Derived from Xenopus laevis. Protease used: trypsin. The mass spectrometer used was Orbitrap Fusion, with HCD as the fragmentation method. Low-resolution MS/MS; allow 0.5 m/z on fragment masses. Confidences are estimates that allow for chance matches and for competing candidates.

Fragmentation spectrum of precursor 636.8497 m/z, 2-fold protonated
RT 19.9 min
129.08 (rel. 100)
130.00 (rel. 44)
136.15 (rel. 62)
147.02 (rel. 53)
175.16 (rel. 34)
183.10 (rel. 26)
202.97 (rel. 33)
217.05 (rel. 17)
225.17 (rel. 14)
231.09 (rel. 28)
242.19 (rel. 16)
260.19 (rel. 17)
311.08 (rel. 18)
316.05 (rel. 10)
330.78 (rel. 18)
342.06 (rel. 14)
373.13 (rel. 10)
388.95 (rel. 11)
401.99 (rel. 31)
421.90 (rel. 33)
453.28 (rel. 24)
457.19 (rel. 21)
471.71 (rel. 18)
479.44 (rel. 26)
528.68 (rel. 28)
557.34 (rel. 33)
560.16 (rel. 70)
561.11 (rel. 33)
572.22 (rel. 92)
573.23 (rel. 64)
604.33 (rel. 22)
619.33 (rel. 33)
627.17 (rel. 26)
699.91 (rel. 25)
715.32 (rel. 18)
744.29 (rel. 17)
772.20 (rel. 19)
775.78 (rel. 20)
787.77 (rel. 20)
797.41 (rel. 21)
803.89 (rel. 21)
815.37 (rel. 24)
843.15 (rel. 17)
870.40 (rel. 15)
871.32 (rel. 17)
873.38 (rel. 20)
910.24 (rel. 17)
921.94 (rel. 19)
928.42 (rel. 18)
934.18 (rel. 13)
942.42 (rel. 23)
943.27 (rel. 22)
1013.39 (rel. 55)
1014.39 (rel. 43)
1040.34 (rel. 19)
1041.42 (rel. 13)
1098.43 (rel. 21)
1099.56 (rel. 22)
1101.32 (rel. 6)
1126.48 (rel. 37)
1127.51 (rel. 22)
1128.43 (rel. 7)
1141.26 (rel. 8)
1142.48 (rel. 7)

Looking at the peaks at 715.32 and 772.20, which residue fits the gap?
It works out to 56.88, which fits glycine (G) (residue mass 57.02).

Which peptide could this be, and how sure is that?
- SENLDRGVAAIK	98%

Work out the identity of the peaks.
129.08 y1-18, 147.02 y1, 217.05 b2, 242.19 y2-18, 260.19 y2, 401.99 y4, 471.71 y9^2+ or b9^2+, 528.68 y10^2+, 715.32 b6, 772.20 b7, 871.32 b8, 942.42 b9 or y9, 1013.39 b10, 1014.39 b10 M+1, 1126.48 b11, 1127.51 b11 M+1

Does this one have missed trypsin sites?
1, located after R6.

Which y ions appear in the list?
y1, y2, y4 and y10.